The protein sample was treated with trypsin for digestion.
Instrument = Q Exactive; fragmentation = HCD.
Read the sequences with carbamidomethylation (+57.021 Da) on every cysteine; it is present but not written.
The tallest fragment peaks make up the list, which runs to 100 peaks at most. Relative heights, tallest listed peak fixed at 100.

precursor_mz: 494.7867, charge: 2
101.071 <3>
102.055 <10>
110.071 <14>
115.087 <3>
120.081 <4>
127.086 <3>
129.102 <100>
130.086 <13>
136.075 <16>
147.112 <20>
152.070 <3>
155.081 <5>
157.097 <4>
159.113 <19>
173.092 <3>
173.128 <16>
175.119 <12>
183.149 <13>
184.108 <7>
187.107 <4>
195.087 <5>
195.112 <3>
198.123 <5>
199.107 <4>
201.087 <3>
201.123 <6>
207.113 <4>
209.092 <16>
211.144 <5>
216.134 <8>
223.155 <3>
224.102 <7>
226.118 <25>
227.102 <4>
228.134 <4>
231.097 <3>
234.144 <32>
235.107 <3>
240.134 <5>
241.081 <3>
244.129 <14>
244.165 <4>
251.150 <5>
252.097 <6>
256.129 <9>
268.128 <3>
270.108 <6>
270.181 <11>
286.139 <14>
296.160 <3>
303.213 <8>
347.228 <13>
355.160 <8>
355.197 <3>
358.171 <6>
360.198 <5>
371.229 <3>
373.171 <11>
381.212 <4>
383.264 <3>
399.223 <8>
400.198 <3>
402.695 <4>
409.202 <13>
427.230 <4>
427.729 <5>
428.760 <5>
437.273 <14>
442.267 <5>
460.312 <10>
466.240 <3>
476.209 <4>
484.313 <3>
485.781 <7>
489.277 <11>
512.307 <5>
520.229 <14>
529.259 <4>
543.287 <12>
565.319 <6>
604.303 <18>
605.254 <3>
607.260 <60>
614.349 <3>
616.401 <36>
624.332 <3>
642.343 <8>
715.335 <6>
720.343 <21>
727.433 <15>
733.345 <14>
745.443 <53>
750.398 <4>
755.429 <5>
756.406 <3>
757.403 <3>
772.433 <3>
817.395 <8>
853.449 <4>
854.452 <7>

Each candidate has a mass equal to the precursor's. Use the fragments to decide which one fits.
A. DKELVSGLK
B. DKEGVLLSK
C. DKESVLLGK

Option: B; peptide: DKEGVLLSK. Looking at matched b and y ions, we get 6 for A, 12 for B and 6 for C.

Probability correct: 99%
Explained peaks:
| m/z | ion |
|---|---|
| 129.102 | y1-H2O |
| 745.443 | y7 |
| 616.401 | y6 |
| 234.144 | y2 |
| 226.118 | b2-H2O |
| 147.112 | y1 |
| 727.433 | y7-H2O |
| 437.273 | y8²⁺ |
| 286.139 | internal EGV |
| 244.129 | b2 |
| 347.228 | y3 |
| 130.086 | y1-NH3 |
| 373.171 | b3 |
| 270.181 | internal GVL |
| 460.312 | y4 |
| 102.055 | immonium E |
| 256.129 | b5-H2O²⁺ |
| 399.223 | internal EGVL |
| 216.134 | a2 |
| 642.343 | b6 |
| 355.160 | b3-H2O |
| 485.781 | p-H2O²⁺ |
| 428.760 | y8-NH3²⁺ |
| 755.429 | b7 |
| 227.102 | b2-NH3 |
| 529.259 | b5 |
| 268.128 | internal EGV-H2O |
| 614.349 | a6 |
| 383.264 | internal GVLL |
| 624.332 | b6-H2O |